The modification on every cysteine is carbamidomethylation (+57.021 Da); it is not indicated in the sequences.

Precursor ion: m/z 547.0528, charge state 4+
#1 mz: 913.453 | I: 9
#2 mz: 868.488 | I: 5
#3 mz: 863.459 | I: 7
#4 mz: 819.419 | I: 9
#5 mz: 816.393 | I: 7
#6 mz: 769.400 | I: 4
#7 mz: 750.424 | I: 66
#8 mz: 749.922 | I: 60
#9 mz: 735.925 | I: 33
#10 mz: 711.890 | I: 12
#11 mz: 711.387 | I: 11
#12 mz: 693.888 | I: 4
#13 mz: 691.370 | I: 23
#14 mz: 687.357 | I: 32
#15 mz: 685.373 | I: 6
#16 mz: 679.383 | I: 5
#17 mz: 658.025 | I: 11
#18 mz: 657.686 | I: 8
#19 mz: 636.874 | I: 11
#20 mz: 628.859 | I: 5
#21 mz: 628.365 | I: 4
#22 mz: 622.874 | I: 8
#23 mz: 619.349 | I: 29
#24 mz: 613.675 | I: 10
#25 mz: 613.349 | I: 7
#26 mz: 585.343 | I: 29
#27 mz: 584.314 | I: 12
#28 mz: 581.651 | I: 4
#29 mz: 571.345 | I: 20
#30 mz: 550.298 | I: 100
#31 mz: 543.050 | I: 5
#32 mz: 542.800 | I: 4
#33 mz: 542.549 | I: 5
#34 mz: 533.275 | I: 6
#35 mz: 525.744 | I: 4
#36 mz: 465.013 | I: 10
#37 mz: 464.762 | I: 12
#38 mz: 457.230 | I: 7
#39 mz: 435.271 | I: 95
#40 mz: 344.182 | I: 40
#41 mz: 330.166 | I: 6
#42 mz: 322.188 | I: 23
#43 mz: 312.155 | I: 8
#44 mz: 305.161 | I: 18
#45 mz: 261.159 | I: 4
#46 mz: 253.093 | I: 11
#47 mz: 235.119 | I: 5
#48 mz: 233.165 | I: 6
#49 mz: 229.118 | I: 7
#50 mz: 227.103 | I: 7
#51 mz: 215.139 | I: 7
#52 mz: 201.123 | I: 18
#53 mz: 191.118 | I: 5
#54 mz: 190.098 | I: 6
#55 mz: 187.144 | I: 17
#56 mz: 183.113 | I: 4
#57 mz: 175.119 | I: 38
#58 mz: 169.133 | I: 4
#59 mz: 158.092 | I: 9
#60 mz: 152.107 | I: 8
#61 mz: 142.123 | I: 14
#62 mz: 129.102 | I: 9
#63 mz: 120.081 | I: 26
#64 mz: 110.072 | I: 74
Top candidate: LTDIGIRRIFSPEHDIFR (secure, 99%)
Mods: none; Calculated mass: 2184.1804 Da; Precursor error: +0.8 ppm; Source protein: Long-chain specific acyl-CoA dehydrogenase, mitochondrial (ACADL, P28330); Position in protein: 44-61; Species: Homo sapiens; Measured neutral mass: 2184.182 Da; Residues whose order the peaks leave open: G5-S11
Marked peaks: [(110.07, "imm(H)"), (120.08, "imm(F)"), (158.09, "y1-NH3"), (175.12, "y1"), (187.14, "a2"), (201.12, "int(DI-CO)"), (215.14, "b2"), (227.10, "int(PE)"), (229.12, "int(DI)"), (233.17, "int(IF-CO)"), (253.09, "int(HD)"), (261.16, "int(IF)"), (312.16, "b3-H2O"), (322.19, "y2"), (330.17, "b3"), (344.18, "y5++"), (435.27, "y3"), (457.23, "y7++"), (464.76, "y15++++"), (465.01, "y15++++ 13C"), (533.28, "y4-NH3"), (542.55, "prec-H2O++++"), (542.80, "prec-NH3++++"), (543.05, "prec-NH3++++ 13C"), (550.30, "y4"), (581.65, "y14+++"), (584.31, "b15+++"), (619.35, "y15+++"), (628.37, "b11-NH3++"), (636.87, "b11++"), (657.69, "y16+++"), (658.03, "y16+++ 13C"), (687.36, "y5"), (691.37, "y17+++"), (749.92, "b13++"), (750.42, "b13++ 13C"), (816.39, "y6"), (863.46, "y14-NH3++"), (913.45, "y7")]

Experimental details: Origin (species): Homo sapiens. Digested with trypsin. Dissociation method: HCD.